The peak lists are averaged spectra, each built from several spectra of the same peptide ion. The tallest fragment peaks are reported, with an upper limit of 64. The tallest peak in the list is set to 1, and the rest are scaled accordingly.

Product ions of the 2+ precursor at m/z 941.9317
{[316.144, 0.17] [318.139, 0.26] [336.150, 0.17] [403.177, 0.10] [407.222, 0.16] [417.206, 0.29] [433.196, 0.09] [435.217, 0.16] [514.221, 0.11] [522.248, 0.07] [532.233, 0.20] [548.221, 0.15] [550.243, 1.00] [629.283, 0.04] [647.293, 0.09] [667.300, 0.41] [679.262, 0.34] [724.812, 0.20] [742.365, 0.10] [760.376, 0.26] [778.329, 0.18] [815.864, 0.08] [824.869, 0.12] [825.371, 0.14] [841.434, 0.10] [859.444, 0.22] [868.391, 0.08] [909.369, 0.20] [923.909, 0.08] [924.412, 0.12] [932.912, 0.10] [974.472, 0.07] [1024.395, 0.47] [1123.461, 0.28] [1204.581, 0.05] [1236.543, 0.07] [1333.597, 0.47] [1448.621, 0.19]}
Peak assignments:
m/z 433.196: y3
m/z 548.221: y4
m/z 679.262: y5
m/z 778.329: y6
m/z 909.369: y7
m/z 1024.395: y8
m/z 1123.461: y9
m/z 1236.543: y10
m/z 1333.597: y11
m/z 667.300: y11²⁺
m/z 1448.621: y12
m/z 724.812: y12²⁺
m/z 824.869: y14²⁺
m/z 868.391: y15²⁺
m/z 336.150: b3
m/z 435.217: b4
m/z 550.243: b5
m/z 647.293: b6
m/z 760.376: b7
m/z 859.444: b8
m/z 974.472: b9
m/z 1204.581: b11
m/z 815.864: y14-H2O²⁺
m/z 318.139: b3-H2O
m/z 417.206: b4-H2O
m/z 532.233: b5-H2O
m/z 629.283: b6-H2O
m/z 742.365: b7-H2O
m/z 841.434: b8-H2O
m/z 407.222: a4
m/z 522.248: a5
m/z 932.912: parent-H2O²⁺
m/z 316.144: internal-TVD
m/z 403.177: internal-STVD
m/z 825.371: y14²⁺ M+1
Peptide call: FSTVDPIVDMVMDEER - very high
Molecular formula: C80H127N19O29S2
Intensity explained: 96%
Cleavages seen: 13 of 15
Stretches of unproven order: E14-R16

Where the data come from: The sample originates from Zea mays. Which fragmentation method? CID.